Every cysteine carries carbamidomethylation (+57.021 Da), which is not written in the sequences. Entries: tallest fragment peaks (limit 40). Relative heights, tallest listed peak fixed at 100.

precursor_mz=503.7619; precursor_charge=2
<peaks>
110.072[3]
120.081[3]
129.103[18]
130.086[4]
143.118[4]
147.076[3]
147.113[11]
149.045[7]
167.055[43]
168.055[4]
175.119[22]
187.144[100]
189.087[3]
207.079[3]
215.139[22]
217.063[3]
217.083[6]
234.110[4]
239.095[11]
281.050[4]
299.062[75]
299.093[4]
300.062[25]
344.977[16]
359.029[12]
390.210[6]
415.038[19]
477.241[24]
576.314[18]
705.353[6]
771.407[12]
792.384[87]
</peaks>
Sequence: TISEVSGTGR
P(correct): 99%
Could also be: none found
Modifications: none; Molecular formula: C40H71N13O17; Calculated monoisotopic mass: 1005.5091 Da; Precursor mass error: +0.2 ppm; Matched intensity: 51%; Bond coverage: 6 of 9; Protein's organism: Solanum lycopersicum; Neutral mass: 1005.509 Da
Peak annotations: y1 at 175.119 | a2 at 187.144 | int. SE-CO at 189.087 | b2 at 215.139 | int. SE at 217.083 | y4 at 390.210 | y5 at 477.241 | y6 at 576.314 | y7 at 705.353 | y8 at 792.384

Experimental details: The sample was taken from Solanum lycopersicum. The sample: strain: Micro-Tom; material: stamens from 10 mm floral buds. Protease for the digest: trypsin. Instrument | Q Exactive.